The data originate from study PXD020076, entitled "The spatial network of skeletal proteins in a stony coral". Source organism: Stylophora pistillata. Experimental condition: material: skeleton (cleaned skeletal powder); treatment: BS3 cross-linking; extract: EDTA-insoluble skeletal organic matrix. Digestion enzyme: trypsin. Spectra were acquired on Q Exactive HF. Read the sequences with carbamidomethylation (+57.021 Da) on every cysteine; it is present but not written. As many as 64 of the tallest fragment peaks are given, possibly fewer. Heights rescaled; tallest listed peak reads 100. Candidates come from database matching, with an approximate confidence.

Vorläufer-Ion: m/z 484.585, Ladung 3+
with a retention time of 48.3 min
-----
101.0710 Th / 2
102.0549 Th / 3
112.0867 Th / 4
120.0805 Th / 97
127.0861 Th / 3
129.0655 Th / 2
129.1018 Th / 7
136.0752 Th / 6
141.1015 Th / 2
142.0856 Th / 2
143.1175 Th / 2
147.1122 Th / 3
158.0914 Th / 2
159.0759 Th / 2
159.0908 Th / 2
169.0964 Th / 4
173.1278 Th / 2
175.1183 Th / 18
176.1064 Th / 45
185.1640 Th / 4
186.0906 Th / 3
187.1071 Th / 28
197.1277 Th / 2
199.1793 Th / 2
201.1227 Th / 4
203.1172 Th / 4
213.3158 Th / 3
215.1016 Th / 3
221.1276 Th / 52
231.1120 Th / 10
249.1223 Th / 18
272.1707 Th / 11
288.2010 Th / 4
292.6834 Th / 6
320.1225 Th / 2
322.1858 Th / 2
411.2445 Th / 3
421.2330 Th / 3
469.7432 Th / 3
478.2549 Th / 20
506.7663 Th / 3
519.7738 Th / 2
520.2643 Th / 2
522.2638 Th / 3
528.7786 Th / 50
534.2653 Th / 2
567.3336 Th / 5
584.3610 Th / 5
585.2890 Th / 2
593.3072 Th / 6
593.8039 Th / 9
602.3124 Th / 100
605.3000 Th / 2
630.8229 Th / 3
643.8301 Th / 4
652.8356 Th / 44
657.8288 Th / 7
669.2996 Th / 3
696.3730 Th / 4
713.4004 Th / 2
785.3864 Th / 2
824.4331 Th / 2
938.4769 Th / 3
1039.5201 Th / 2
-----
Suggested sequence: FTFTNQEGVRPR
Chance of being right: 99%
Close rivals: none
Modifications: none
Elemental formula: C64H98N20O19
Bond coverage: 9 of 11
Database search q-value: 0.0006
Protein's organism: Stylophora pistillata
Order taken from the database: G8-R10
Annotation: 175.1183 -> y1, 272.1707 -> y2, 584.3610 -> y5, 292.6834 -> y5^2+, 713.4004 -> y6, 421.2330 -> y7^2+, 478.2549 -> y8^2+, 528.7786 -> y9^2+, 602.3124 -> y10^2+, 652.8356 -> y11^2+, 249.1223 -> b2, 158.0914 -> y1-17, 411.2445 -> y3-17, 567.3336 -> y5-17, 696.3730 -> y6-17, 824.4331 -> y7-17, 938.4769 -> y8-17, 469.7432 -> y8-17^2+, 1039.5201 -> y9-17, 519.7738 -> y9-18^2+, 520.2643 -> y9-17^2+, 593.3072 -> y10-18^2+, 593.8039 -> y10-17^2+, 643.8301 -> y11-18^2+, 231.1120 -> b2-18, 221.1276 -> a2, 101.0710 -> immonium Q, 102.0549 -> immonium E, 112.0867 -> immonium R-17, 120.0805 -> immonium F